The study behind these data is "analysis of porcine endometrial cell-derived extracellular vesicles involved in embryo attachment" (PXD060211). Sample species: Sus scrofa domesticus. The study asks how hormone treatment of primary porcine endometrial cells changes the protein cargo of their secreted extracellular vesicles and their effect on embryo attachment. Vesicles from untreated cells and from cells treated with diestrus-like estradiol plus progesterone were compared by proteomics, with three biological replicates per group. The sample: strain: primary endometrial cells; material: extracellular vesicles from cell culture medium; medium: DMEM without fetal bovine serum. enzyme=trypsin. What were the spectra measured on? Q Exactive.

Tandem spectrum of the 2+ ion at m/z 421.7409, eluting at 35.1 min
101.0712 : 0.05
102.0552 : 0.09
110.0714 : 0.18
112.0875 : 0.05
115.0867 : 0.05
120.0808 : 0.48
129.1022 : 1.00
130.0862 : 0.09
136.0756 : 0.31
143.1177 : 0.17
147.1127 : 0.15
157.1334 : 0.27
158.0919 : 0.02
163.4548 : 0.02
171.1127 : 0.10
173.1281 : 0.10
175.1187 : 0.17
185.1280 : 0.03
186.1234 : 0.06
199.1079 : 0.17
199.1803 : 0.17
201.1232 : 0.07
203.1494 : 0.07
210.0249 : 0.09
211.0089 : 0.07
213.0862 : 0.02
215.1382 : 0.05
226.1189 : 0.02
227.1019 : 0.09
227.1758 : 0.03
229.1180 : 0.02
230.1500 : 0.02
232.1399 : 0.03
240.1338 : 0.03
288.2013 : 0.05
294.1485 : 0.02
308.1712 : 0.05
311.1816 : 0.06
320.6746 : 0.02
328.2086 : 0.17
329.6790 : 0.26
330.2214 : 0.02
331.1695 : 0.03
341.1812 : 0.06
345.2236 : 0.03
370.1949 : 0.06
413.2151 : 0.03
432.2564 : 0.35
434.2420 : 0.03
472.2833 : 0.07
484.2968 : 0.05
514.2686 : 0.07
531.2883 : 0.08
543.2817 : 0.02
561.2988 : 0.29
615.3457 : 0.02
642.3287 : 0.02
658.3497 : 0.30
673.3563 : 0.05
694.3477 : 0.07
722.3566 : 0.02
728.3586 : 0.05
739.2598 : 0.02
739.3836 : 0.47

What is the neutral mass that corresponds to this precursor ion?
841.467 Da, which is the difference m/z − 1.00728 multiplied by 2.

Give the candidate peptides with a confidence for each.
ALPESLGR
Confidence: 0.99
Other contenders: none in contention

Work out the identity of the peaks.
  432.2564 y4+
  658.3497 y6+
  561.2988 y5+
  157.1334 a2+
  329.6790 y6++
  175.1187 y1+
  102.0552 immonium E
  112.0875 immonium R-NH3
  232.1399 y2+
  185.1280 b2+
  345.2236 y3+
  320.6746 y6-H2O++
  158.0919 y1-NH3+
  543.2817 y5-H2O+

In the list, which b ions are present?
b2.

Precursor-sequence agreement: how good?
Error in ppm: +1.8 (calculated m/z 421.7402).

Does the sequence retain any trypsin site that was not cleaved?
The peptide contains none.